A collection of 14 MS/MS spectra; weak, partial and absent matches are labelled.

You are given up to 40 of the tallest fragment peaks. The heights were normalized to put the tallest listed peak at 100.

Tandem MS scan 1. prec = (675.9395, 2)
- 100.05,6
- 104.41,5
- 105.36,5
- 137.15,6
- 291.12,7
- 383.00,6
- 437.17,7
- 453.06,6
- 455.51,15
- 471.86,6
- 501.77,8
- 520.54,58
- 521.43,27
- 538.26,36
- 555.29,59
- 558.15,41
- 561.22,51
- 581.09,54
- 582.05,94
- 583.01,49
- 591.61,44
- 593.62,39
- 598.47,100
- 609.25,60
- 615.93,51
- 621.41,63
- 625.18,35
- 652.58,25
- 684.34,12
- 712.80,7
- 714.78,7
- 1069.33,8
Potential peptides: no confident match

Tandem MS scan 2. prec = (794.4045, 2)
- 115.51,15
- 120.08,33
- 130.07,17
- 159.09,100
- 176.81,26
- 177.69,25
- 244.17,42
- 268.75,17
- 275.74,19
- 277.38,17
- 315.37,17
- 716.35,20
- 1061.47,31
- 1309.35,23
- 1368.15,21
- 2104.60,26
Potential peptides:
1. QLAEEWQSATTVPK, probability 60%
Fragment annotation: imm W (159.09) | y2 (244.17)

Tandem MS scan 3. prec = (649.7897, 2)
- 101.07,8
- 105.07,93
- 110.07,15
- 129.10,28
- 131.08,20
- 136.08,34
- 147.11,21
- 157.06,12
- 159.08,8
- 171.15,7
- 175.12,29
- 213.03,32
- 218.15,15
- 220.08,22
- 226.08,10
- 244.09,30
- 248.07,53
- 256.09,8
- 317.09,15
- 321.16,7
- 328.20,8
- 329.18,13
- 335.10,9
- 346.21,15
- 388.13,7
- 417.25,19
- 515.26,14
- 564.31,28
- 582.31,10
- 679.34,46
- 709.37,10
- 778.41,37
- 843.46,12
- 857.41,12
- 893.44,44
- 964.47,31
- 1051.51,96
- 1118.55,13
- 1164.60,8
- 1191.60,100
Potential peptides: no reliable match

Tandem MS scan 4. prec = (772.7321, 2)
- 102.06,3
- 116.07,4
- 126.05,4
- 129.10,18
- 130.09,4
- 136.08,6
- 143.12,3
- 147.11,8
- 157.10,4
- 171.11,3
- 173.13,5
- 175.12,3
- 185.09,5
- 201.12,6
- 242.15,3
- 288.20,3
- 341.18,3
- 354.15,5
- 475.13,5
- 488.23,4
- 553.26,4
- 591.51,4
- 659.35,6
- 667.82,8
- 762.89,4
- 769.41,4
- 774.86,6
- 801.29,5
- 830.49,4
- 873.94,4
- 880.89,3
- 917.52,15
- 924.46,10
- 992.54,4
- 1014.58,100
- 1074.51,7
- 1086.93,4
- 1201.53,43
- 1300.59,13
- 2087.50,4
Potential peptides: none found

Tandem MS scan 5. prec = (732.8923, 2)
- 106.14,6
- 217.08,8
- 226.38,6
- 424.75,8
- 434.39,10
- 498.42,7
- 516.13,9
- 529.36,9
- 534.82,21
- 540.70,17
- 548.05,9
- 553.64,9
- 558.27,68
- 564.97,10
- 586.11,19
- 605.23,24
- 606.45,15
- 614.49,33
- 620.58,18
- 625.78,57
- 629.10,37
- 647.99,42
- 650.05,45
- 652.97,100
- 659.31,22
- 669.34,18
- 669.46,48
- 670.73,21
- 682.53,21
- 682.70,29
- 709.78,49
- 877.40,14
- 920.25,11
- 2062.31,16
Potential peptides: no confident match

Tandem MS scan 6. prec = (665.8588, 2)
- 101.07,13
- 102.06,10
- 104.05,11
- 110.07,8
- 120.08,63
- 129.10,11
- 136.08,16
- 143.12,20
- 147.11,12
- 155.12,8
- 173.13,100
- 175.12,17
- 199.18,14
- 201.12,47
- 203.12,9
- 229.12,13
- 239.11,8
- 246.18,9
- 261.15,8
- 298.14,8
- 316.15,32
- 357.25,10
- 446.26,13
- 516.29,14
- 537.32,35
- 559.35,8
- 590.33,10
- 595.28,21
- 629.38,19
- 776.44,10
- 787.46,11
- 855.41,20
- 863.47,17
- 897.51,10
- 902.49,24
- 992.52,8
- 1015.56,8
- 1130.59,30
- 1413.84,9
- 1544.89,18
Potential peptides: none found

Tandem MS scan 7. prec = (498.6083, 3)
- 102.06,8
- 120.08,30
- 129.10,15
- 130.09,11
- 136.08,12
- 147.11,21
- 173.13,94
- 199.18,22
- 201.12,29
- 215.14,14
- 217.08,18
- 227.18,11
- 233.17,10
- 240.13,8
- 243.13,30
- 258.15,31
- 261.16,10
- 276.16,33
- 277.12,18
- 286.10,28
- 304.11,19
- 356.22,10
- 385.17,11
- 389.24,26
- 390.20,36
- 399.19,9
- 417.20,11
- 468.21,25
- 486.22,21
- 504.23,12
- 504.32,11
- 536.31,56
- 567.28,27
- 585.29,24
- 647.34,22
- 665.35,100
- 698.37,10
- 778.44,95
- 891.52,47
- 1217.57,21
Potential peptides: none found

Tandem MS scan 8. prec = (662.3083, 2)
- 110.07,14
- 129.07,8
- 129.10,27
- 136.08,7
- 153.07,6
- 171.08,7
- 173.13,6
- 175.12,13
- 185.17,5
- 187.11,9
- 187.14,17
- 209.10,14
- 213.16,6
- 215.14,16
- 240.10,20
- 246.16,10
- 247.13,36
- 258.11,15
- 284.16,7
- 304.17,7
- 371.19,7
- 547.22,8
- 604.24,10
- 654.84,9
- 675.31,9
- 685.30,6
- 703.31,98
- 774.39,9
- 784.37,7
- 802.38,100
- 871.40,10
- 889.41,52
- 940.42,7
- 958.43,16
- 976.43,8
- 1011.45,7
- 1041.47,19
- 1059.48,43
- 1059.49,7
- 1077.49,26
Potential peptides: unknown

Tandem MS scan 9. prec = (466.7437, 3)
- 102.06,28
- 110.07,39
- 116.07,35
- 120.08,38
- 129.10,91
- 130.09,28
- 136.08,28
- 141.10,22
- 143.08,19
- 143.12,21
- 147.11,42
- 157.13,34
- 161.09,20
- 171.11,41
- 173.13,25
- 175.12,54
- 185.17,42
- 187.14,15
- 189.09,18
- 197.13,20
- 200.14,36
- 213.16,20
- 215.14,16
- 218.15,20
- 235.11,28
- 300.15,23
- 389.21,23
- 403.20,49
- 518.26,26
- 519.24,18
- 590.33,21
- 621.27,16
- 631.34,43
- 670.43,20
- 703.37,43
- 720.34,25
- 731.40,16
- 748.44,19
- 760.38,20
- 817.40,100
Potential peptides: none found

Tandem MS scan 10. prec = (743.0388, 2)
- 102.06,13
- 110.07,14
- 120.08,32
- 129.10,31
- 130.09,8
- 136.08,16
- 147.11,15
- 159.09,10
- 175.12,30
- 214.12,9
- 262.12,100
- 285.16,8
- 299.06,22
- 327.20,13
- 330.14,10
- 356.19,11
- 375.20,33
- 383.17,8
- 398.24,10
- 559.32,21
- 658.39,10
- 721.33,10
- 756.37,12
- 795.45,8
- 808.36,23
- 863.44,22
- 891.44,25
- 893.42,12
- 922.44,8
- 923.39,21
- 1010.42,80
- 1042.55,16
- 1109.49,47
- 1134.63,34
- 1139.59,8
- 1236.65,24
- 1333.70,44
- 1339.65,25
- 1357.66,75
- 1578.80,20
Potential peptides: unknown

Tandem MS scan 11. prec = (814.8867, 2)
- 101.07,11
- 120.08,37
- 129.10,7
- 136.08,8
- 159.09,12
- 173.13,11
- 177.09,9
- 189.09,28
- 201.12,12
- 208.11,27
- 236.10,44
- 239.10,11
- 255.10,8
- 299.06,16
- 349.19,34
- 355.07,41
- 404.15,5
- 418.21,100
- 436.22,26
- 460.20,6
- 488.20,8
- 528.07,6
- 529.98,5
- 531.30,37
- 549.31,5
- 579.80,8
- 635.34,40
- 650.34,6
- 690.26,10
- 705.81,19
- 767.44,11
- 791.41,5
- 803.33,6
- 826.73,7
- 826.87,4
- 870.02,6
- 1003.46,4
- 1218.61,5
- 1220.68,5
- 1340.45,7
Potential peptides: no confident match

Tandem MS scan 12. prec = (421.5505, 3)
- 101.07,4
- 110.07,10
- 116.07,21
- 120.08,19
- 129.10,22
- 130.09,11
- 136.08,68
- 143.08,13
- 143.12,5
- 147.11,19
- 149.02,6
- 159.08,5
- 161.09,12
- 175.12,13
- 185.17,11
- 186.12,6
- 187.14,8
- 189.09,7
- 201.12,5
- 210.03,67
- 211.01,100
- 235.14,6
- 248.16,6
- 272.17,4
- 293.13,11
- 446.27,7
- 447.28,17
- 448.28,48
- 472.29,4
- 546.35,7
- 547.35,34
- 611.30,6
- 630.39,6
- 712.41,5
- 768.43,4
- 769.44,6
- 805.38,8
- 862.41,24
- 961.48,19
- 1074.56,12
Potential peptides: unknown

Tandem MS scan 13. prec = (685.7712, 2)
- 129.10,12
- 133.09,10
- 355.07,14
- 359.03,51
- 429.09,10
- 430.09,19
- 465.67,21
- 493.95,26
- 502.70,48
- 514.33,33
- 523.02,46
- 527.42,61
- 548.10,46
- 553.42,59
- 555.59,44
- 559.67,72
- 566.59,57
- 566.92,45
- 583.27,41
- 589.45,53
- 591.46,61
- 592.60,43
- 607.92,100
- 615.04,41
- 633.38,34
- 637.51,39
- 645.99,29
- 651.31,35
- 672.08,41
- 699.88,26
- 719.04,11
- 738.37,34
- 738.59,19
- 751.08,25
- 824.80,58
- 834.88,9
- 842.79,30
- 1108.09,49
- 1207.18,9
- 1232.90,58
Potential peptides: unknown

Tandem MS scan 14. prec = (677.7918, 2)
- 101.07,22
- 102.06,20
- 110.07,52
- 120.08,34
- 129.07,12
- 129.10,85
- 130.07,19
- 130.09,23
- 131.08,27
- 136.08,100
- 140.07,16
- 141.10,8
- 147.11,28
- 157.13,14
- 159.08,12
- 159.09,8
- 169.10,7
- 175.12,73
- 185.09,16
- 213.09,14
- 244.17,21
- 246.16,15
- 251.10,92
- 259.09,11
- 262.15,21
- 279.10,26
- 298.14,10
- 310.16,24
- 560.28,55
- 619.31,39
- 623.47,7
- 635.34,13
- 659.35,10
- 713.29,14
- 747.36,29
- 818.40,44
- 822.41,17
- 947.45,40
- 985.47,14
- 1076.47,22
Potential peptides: no reliable match

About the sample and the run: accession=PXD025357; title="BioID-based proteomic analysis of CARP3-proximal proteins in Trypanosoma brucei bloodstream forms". Source organism: Trypanosoma brucei. The study asks which proteins lie close to the flagellar tip protein CARP3, which is needed for social motility and tsetse fly salivary gland colonization in Trypanosoma brucei. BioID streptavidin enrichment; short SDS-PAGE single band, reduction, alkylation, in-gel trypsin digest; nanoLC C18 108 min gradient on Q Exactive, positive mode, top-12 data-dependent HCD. Digestion of the proteins employed trypsin. Measurements were performed with Q Exactive as the instrument. Peaks come from MaxQuant's processed lists, in which most multiply charged fragments are given as 1+.